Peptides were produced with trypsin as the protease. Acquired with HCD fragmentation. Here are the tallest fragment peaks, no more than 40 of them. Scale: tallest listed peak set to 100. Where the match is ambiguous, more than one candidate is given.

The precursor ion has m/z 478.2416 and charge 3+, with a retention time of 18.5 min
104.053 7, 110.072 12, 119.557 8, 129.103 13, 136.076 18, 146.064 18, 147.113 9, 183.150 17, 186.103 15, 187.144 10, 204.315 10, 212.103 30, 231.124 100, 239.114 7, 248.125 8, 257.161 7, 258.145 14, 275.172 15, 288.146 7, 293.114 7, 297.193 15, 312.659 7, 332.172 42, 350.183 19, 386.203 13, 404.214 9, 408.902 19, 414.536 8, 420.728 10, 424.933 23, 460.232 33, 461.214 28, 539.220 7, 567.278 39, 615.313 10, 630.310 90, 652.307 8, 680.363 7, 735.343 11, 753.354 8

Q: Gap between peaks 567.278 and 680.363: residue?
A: Spacing 113.085 -> leucine or isoleucine (L/I), residue mass 113.084.

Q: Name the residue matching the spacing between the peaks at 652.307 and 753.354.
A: The step is 101.047; threonine (T) has residue mass 101.048 and matches it.

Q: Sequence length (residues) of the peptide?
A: Its length is 12 residues.

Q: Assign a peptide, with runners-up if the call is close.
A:
#1 ITHNGETLYEQK [confident, 99%]

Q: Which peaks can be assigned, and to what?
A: y5-NH3++ (332.17), y4 (567.28), immonium Y (136.08), y2 (275.17), y2-NH3 (258.15), y1-H2O (129.10), y3-H2O (386.20), immonium H (110.07), b7-H2O (735.34), a2 (187.14), y3 (404.21), y1 (147.11), b6 (652.31), b7 (753.35), y2-H2O (257.16), y5 (680.36)

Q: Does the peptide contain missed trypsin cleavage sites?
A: Missed cleavages: none.